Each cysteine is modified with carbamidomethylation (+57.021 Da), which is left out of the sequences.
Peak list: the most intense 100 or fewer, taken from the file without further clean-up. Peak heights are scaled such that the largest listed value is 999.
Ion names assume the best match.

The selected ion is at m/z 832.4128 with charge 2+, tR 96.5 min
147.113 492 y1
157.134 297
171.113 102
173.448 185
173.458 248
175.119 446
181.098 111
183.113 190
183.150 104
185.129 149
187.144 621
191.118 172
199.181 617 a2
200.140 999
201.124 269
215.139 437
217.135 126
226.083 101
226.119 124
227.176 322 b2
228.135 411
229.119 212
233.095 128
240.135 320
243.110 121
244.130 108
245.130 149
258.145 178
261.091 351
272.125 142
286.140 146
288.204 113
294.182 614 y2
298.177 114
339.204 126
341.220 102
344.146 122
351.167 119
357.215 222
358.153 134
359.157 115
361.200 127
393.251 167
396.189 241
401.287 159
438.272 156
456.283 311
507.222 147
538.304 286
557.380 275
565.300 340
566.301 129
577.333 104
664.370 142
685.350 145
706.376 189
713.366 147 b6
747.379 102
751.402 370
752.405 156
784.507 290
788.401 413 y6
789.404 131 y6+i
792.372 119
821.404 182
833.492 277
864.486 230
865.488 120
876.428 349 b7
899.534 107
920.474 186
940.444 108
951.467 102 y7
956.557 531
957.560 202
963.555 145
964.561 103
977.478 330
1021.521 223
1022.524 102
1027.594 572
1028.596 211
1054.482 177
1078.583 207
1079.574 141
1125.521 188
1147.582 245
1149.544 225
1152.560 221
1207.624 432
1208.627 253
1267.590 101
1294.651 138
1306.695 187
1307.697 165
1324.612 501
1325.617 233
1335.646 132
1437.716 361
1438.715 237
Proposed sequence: LLEYGHYPFSYFK
Match probability: 90%
Other possibilities: -
Monoisotopic mass: 1662.8082 Da
Mass error: +1.7 ppm
Intensity explained: 14%
Backbone bonds with an ion: 5 of 12
Protein match: DUF452 domain-containing protein (HMPREF0397_1309, D5RDM4)
Protein's organism: Fusobacterium nucleatum
Precursor neutral mass: 1662.811 Da
Order taken from the database: E3-H6, P8-Y11
Further peaks fit a co-eluting peptide: NIIGDMTVDETLTSR (2+, m/z 832.91): 175.12: y1; 228.14: b2; 341.22: b3; 577.33: y5; 706.38: y6; 821.40: y7; 920.47: y8; 1021.52: y9; 1152.56: y10; 1267.59: y11; 1324.61: y12

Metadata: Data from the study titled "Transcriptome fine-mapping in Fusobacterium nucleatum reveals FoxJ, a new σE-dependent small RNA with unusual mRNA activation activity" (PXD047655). Species: Fusobacterium nucleatum subsp. nucleatum ATCC 23726. Sample details: strain: ATCC 23726; material: cells; genome: NZ_CP028109.1. Proteolytic enzyme: trypsin. Mass spectrometer: Orbitrap Fusion. Fragmentation method: HCD.